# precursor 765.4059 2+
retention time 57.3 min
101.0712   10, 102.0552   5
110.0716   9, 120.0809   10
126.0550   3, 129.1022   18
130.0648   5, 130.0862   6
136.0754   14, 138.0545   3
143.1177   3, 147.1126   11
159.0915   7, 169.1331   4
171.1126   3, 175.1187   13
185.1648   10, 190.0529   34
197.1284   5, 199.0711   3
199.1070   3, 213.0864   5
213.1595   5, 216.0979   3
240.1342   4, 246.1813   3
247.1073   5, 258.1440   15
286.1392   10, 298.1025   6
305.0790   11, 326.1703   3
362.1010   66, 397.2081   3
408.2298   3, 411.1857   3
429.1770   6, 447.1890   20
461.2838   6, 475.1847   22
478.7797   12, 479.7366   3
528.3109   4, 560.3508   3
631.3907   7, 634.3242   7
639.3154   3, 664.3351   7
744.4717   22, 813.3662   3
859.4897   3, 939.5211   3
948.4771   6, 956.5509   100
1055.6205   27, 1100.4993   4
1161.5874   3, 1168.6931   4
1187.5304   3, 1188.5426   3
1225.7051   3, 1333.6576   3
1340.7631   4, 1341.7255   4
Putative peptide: [Acetyl]-M[Oxidation]DGIVPDIAVGTKR - 0.99
Mods: acetylation on the N-terminus and oxidation on M1 | Theoretical neutral mass: 1528.7919 Da | Intensity explained: 71% | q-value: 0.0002 | Protein: Polypyrimidine tract-binding protein 1 (PTBP1, P26599) | Location: 1-14 | Species: Homo sapiens | Precursor neutral mass: 1528.797 Da | Order not shown by the fragments: P6-D7, G11-K13
Peak assignments: 175.12 y1, 461.28 y4, 560.35 y5, 631.39 y6, 744.47 y7, 956.55 y9, 478.78 y9 2+, 1055.62 y10, 528.31 y10 2+, 1168.69 y11, 1340.76 y13, 190.05 b1, 305.08 b2, 362.10 b3, 475.18 b4, 939.52 y9-NH3, 298.10 b3-CH4SO, 411.19 b4-CH4SO, 447.19 a4, 143.12 internal GI-CO, 169.13 internal VP-CO, 171.11 internal GI, 185.16 internal IV-CO, 197.13 internal VP, 213.09 internal PD, 213.16 internal IV, 240.13 internal VGT-H2O, 258.14 internal VGT, 286.14 internal DGI, 326.17 internal PDI, 397.21 internal PDIA

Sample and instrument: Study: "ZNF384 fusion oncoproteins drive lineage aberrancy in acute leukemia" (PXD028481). Species: Homo sapiens. RIME: chromatin immunoprecipitation on beads, overnight on-bead trypsin digestion plus a second 4 h digest, C18 cleanup; Dionex Ultimate 3000 UHPLC with Q Exactive, top-10 DDA HCD. Sample details: extract: RIME chromatin immunoprecipitation. Enzymatic digestion was performed using trypsin. MS instrument: Q Exactive | fragmentation: HCD.